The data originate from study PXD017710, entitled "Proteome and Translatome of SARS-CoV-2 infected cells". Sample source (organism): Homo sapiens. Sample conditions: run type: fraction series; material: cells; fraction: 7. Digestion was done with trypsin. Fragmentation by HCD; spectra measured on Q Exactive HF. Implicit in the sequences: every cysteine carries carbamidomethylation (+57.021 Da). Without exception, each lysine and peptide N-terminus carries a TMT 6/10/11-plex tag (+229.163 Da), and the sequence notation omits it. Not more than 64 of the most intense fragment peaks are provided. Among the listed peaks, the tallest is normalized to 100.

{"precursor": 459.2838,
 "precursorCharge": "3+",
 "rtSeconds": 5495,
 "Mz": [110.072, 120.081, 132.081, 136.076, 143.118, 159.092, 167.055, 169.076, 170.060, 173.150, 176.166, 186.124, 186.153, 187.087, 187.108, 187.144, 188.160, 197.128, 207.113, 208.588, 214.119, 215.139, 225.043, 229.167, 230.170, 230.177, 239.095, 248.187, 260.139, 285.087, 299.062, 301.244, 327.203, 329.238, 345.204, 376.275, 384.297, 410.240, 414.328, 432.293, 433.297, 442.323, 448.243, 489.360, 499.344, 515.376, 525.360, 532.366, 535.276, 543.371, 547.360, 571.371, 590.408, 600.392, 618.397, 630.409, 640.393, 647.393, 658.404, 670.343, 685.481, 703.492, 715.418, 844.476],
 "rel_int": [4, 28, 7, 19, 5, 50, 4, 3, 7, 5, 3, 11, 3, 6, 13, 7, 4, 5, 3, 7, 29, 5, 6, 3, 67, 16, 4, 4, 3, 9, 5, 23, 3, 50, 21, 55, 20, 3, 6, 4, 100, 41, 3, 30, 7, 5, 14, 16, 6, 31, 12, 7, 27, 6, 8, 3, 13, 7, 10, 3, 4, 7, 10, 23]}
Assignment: VLTWDVGK
Reliability: almost certain
Runners-up: nothing close
Monoisotopic mass: 1374.8277 Da | Share of listed intensity explained: 55% | From protein: AP-3 complex subunit mu-1 (AP3M1, Q9Y2T2) | Location: 338-345 | Organism: Homo sapiens | Residues the ladder does not order: none
Peak labels:
376.275	y1 +K
433.297	y2 +G
532.366	y3 +V
647.393	y4 +D
329.238	b1 +V
442.323	b2 +L
543.371	b3 +T
844.476	b5 +WD
525.360	b3-18
301.244	a1
414.328	a2
515.376	a3
187.144	internal LT-28
197.128	internal LT-18
215.139	internal LT
159.092	Imm-W
230.170	cleaved tag